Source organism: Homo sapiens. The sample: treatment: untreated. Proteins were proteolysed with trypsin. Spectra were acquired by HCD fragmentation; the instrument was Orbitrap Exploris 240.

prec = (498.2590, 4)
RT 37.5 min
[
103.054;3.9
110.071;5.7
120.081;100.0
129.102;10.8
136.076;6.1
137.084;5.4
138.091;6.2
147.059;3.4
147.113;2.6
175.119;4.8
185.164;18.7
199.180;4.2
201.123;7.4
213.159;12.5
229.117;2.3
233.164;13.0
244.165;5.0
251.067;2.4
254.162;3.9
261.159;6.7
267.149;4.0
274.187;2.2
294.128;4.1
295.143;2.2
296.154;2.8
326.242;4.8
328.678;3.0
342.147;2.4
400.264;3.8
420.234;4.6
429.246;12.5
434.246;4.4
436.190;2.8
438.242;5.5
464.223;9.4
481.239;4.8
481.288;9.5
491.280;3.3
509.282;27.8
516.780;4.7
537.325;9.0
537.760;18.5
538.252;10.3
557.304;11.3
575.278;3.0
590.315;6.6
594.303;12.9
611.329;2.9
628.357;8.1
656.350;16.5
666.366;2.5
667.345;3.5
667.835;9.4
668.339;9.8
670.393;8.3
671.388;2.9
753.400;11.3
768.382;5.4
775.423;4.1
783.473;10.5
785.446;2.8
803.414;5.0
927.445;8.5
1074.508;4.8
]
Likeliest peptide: RPPSAFFLFC[Propionamide]SEHRPK
Estimated confidence: high
Competing matches: none
Modified residues: propionamide on C10; Calculated mass: 1989.0043 Da; Precursor mass error: +1.3 ppm; Intensity explained: 65%; Cleavages seen: 13 of 15; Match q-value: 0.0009; Measured neutral mass: 1989.007 Da
Ion assignments:
[
103.054;3.9 <?>
110.071;5.7 <imm(H)>
120.081;100.0 <imm(F)>
129.102;10.8 <y1-H2O>
136.076;6.1 <?>
137.084;5.4 <?>
138.091;6.2 <?>
147.059;3.4 <?>
147.113;2.6 <y1>
175.119;4.8 <?>
185.164;18.7 <?>
199.180;4.2 <?>
201.123;7.4 <?>
213.159;12.5 <?>
229.117;2.3 <?>
233.164;13.0 <internal FL-CO>
244.165;5.0 <y2>
251.067;2.4 <?>
254.162;3.9 <b2>
261.159;6.7 <internal FL>
267.149;4.0 <internal FF-CO>
274.187;2.2 <?>
294.128;4.1 <?>
295.143;2.2 <internal FF>
296.154;2.8 <?>
326.242;4.8 <?>
328.678;3.0 <b6++>
342.147;2.4 <?>
400.264;3.8 <y3>
420.234;4.6 <b4-H2O>
429.246;12.5 <?>
434.246;4.4 <?>
436.190;2.8 <?>
438.242;5.5 <b4>
464.223;9.4 <y7++>
481.239;4.8 <?>
481.288;9.5 <a5>
491.280;3.3 <?>
509.282;27.8 <b5>
516.780;4.7 <?>
537.325;9.0 <y4>
537.760;18.5 <y8++>
538.252;10.3 <?>
557.304;11.3 <?>
575.278;3.0 <?>
590.315;6.6 <?>
594.303;12.9 <y9++>
611.329;2.9 <?>
628.357;8.1 <a6>
656.350;16.5 <b6>
666.366;2.5 <y5>
667.345;3.5 <?>
667.835;9.4 <y10++>
668.339;9.8 <y10++ isotope>
670.393;8.3 <?>
671.388;2.9 <?>
753.400;11.3 <y6>
768.382;5.4 <y12-NH3++>
775.423;4.1 <a7>
783.473;10.5 <?>
785.446;2.8 <?>
803.414;5.0 <b7>
927.445;8.5 <y7>
1074.508;4.8 <y8>
]